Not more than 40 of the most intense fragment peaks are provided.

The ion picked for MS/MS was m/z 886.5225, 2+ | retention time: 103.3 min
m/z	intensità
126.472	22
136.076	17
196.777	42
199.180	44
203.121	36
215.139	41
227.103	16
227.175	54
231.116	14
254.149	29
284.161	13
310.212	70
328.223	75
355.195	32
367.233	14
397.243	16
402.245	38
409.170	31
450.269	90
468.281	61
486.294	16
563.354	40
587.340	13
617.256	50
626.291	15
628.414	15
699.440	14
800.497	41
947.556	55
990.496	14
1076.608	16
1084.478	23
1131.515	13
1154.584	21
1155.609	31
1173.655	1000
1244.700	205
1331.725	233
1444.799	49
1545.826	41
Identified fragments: 402.245 -> y4; 628.414 -> y6 +LI; 800.497 -> y8 +TA; 947.556 -> y9 +F; 1076.608 -> y10 +E; 1173.655 -> y11 +P; 587.340 -> y11²⁺; 1244.700 -> y12 +A; 1331.725 -> y13 +S; 1444.799 -> y14 +L; 227.175 -> b2 +LL; 328.223 -> b3 +T; 310.212 -> b3-H2O; 199.180 -> a2; 215.139 -> int(LT); 227.103 -> int(PE)
Match: LLTLSAPEFTALIGGLR
Probability: 99%
Modified residues: none
Monoisotopic mass: 1771.0244 Da
Backbone bonds with an ion: 10 of 16
Protein's organism: Sordaria macrospora
Measured neutral mass: 1771.030 Da
Termini: one end was not made by the enzyme
Residues whose order the peaks leave open: T10-A11, G14-R17

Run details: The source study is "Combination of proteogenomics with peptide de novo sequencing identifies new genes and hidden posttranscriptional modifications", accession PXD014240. Organism(s): Sordaria macrospora. Conditions of this sample: strain: R19027 (wild type); genotype: wild type; genome: PRJNA391581; material: mycelium; time: 7 days; medium: BMM liquid medium; method: trypsin digestion, pH 8. The protease used was trypsin.